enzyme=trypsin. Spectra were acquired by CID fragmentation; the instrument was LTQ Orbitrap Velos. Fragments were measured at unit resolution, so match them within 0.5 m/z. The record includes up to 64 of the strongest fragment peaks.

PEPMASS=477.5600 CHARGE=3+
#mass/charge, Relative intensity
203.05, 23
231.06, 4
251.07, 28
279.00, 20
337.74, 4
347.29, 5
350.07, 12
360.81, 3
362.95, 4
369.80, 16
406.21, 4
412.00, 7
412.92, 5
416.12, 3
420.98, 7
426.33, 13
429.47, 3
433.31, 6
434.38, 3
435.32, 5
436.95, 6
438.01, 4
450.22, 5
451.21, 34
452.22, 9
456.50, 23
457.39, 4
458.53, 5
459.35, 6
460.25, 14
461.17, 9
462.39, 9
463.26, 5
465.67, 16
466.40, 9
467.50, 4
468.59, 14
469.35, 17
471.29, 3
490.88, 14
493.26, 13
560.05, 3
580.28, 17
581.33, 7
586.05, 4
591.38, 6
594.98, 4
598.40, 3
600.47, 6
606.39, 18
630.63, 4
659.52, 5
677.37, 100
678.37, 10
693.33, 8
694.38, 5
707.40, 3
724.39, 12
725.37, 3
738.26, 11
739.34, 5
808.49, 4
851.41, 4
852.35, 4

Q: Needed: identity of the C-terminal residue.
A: That is arginine (R).

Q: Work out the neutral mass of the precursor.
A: Mass (neutral) 1429.658 Da, computed as (m/z − 1.00728) × 3.

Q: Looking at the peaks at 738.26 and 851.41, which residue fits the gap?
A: Spacing 113.15 -> leucine or isoleucine (L/I), residue mass 113.08.

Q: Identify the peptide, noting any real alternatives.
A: KSM[Oxidation]VEM[Oxidation]LEFER (0.98)

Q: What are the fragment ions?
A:
347.29	y5^2+
369.80	b6^2+
426.33	b7^2+
451.21	y3
452.22	y3 iso1
490.88	b8^2+
580.28	y4
581.33	y4 iso1
591.38	b5
693.33	y5
738.26	b6
739.34	b6 iso1
851.41	b7

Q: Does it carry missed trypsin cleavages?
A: Yes, 1; the enzyme did not cut after K1.

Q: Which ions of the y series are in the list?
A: y3, y4 and y5.

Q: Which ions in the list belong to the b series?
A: b5, b6, b7 and b8.